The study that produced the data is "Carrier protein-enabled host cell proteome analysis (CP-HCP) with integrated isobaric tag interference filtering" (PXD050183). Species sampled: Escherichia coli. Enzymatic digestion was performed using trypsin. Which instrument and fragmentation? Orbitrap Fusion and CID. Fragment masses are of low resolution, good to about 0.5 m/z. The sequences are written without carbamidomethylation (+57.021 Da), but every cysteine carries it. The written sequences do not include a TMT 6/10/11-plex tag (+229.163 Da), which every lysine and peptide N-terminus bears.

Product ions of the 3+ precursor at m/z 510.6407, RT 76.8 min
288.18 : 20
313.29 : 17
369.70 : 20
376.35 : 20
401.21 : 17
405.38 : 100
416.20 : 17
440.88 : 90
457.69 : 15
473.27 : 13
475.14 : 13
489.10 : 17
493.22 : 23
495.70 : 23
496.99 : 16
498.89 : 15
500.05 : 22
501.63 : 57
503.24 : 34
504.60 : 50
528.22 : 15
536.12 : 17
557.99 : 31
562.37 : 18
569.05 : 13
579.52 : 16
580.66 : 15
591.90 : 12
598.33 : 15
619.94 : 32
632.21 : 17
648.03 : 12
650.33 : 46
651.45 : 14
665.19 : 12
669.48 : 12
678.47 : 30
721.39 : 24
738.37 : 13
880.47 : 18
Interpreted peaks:
- 405.38: b7^2
- 440.88: b8^2
- 501.63: y9^2
- 504.60: precursor-H2O^3
- 650.33: y5
- 503.24: y4
- 557.99: b10^2
- 678.47: b12^2
- 721.39: y6
- 369.70: b6^2
- 288.18: y2
- 880.47: b8
- 416.20: y3
- 528.22: b4 or y10-H2O^2
- 651.45: y5 isotope
- 738.37: b6
- 669.48: b12-H2O^2
Peptide candidates:
1) VGAAPLAAFSQIR [99%]
Chemical formula: C67[13C]4H117N18[15N]O18; Precursor error: +4.8 ppm; Matched intensity: 60%; Cleavages seen: 8 of 12; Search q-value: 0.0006; Source protein: DNA ligase (ligA, Q8XBL5); Location: 62-74; Organism: Escherichia coli; Precursor neutral mass: 1528.900 Da; Stretches of unproven order: V1-A4, P5-L6